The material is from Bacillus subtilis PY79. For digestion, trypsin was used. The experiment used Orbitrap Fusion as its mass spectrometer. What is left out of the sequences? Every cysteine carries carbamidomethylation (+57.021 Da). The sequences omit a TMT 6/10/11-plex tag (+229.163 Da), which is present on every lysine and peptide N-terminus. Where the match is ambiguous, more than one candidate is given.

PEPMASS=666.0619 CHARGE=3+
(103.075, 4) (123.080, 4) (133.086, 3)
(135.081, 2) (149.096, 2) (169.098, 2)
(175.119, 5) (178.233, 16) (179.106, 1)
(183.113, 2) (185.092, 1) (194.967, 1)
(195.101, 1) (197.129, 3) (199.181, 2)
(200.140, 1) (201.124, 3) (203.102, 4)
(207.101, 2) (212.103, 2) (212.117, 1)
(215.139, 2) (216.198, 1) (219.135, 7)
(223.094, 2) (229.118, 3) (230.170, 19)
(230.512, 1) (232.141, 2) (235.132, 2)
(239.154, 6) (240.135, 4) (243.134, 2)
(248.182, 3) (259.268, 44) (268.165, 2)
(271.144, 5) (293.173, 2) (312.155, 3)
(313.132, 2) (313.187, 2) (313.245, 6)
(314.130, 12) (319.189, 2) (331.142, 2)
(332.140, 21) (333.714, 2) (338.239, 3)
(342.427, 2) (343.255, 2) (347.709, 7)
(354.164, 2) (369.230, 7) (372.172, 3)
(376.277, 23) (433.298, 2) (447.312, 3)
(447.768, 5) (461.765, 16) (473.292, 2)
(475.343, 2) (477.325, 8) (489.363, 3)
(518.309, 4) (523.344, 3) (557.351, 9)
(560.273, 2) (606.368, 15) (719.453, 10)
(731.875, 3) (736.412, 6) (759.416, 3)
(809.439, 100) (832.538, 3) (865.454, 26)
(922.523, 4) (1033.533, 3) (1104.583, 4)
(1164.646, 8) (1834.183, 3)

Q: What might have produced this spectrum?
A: LVDHDIIEILETK 99%

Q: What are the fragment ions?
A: 809.439 b5, 376.277 y1, 230.170 tag ion, 461.765 b6++, 606.368 y3, 719.453 y4, 557.351 b3, 477.325 y2, 1164.646 b8, 347.709 b4++, 922.523 b6, 518.309 b7++, 832.538 y5, 201.124 internal DI-CO, 229.118 internal DI, 343.255 b1, 215.139 internal IE-CO, 243.134 internal IE